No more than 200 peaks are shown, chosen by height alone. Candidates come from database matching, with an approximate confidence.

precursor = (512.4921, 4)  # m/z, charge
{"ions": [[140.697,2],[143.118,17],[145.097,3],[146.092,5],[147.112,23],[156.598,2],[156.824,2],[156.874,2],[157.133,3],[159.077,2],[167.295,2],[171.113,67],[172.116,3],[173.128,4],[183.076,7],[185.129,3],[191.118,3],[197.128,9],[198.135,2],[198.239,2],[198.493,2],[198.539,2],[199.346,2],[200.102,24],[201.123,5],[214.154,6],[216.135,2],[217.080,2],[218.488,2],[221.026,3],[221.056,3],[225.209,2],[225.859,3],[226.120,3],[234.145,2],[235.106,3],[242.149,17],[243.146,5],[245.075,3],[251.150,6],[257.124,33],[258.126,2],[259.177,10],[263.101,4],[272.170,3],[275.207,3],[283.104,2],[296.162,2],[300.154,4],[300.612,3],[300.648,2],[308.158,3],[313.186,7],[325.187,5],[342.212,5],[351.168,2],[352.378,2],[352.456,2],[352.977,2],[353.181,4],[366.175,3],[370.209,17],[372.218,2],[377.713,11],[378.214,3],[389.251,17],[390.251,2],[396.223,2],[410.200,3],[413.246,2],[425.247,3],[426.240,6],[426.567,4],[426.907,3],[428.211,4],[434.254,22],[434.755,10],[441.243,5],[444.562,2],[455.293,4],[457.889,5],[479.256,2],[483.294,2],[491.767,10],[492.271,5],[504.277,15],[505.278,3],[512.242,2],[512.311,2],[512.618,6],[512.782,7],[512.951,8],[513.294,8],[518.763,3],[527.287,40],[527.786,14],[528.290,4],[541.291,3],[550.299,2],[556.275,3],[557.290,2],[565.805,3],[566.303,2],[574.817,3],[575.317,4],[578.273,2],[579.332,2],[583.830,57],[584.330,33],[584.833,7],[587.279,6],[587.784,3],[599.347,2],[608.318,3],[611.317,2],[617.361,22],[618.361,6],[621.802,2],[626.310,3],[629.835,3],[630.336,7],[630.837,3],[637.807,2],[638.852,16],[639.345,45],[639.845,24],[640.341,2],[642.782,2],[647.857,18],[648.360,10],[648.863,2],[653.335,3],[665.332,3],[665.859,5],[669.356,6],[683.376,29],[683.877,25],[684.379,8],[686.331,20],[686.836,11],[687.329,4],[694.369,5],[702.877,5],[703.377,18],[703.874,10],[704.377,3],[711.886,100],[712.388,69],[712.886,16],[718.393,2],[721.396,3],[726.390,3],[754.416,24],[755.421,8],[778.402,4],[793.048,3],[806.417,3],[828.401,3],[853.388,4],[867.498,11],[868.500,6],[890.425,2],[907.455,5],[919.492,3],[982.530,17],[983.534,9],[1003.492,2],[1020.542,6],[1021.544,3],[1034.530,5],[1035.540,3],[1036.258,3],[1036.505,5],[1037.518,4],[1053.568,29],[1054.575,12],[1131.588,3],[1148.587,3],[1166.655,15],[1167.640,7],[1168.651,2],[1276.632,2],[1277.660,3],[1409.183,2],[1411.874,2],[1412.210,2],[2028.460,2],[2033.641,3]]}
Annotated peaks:
y1: 147.112
y2-H2O: 216.135
y2: 234.145
a2: 235.106
b2: 263.101
y12+++: 457.889
y10-H2O++: 578.273
y10++: 587.279
y10++ iso1: 587.784
y11++: 637.807
y12++: 686.331
y12++ iso1: 686.836
y15++: 828.401
y9: 1036.505
Proposed sequence: FDENGLPTHDMEGKELSK (90%)
Chemical formula: C87H135N23O32S | Mass error: +1.4 ppm | Explained intensity: 6% | Cleavages seen: 8 of 17 | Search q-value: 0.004 | Source protein: Cysteine--tRNA ligase, cytoplasmic (CARS1, P49589) | Protein positions: 701-718 | Taxon: Homo sapiens | Residues the ladder does not order: F1-D2, N4-L6, D10-L16
Apparently also in the isolation window: LGAQLADLHLDNKK, 3+, precursor 512.62. Ions: b2 171.113, b3 242.149, y2 275.207, b4 370.209, y3 389.251, b5 483.294, y4 504.277, y5 617.361, b7 669.356, y6 754.416, y7 867.498, b9 919.492, y8 982.530, y9 1053.568, y10 1166.655

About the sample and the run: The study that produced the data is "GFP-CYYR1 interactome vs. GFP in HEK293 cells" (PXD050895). The biological source of the sample is Homo sapiens. Sample conditions: strain: HEK293; material: cell lysate; extract: GFP-Trap affinity pull-down. Enzyme used for proteolysis: trypsin. Note that the data were acquired on Q Exactive HF-X with HCD fragmentation.